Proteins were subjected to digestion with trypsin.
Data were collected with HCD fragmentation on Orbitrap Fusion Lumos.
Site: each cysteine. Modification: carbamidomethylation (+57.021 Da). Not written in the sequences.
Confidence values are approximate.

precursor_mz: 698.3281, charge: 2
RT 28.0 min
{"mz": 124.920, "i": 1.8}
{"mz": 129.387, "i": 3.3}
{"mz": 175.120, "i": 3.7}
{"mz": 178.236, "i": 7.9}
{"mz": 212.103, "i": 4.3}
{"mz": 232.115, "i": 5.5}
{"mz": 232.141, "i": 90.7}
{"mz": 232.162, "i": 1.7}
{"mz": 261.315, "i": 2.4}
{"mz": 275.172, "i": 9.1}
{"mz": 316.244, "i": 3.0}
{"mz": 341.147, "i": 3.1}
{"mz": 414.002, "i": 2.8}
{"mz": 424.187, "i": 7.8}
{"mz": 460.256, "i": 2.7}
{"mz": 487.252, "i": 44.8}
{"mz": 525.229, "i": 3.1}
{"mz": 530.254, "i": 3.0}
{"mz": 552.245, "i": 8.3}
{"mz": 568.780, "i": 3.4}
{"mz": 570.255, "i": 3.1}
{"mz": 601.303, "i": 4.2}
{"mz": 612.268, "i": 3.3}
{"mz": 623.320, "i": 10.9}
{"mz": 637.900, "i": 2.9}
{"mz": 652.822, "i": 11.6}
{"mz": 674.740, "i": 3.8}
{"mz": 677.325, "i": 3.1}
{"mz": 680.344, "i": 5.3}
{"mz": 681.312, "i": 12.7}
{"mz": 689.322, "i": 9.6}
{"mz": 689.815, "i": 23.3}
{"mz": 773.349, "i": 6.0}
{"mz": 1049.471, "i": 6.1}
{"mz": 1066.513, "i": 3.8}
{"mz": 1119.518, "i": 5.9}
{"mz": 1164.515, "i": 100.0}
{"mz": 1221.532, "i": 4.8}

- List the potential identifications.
  VCNRNEYLDGR
Estimated probability: 99%
Competing matches: none

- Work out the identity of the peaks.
  175.120: y1 | 232.141: y2 | 460.256: y4 | 623.320: y5 | 568.780: y9(2+) | 530.254: b4 | 773.349: b6 | 1164.515: b9 | 1221.532: b10 | 1119.518: y9-17 | 232.115: a2 | 689.322: prec-18(2+) | 689.815: prec-17(2+)

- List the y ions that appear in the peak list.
  y1, y2, y4, y5 and y9.

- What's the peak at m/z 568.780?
  The signal at m/z 568.780 corresponds to y9(2+), namely the last 9 residues (NRNEYLDGR), charge 2+.

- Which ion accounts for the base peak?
  Assignment for m/z 1164.515: b9, i.e. the first 9 residues (VCNRNEYLD), charge 1+.

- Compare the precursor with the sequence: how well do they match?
  Since the calculated m/z is 698.3253, the error works out to +4.0 ppm.